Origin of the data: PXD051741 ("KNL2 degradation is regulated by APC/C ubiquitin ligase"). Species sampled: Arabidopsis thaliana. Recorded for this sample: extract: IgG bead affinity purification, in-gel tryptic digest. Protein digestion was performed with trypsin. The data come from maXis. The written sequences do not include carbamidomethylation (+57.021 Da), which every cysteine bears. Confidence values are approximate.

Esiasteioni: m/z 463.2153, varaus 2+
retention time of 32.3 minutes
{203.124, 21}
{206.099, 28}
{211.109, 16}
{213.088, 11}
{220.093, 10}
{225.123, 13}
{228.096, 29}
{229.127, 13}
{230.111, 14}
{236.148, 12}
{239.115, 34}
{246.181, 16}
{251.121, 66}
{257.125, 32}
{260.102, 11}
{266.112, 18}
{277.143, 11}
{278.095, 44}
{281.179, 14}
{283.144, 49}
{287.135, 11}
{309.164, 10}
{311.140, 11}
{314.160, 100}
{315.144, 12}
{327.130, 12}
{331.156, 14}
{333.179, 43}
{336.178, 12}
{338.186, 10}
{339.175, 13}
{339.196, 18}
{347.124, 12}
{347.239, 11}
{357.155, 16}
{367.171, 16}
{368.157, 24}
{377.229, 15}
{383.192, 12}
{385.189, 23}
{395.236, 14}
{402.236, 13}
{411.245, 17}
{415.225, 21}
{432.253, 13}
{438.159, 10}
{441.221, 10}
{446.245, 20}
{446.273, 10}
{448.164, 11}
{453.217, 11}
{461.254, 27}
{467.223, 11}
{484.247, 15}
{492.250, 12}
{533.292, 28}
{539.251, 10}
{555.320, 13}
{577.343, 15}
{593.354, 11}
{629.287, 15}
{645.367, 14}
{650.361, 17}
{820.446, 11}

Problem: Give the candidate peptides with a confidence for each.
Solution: MFYVQTH (90%)

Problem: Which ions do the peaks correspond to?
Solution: 239.115 = y2-H2O | 251.121 = a2 | 257.125 = y2 | 367.171 = y3-H2O | 368.157 = y3-NH3 | 385.189 = y3 | 467.223 = y4-NH3 | 484.247 = y4

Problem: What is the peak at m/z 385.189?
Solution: m/z 385.189 is identified as y3, representing the last 3 residues (QTH), charge 1+.

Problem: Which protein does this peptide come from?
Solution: 60S ribosomal export protein NMD3 (AT9943_LOCUS6298, A0A7G2EB84), residues 476 to 482; it is shared, with other genes numbering 3.

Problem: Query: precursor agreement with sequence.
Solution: The deviation from the calculated m/z of 463.2155 is -0.4 ppm.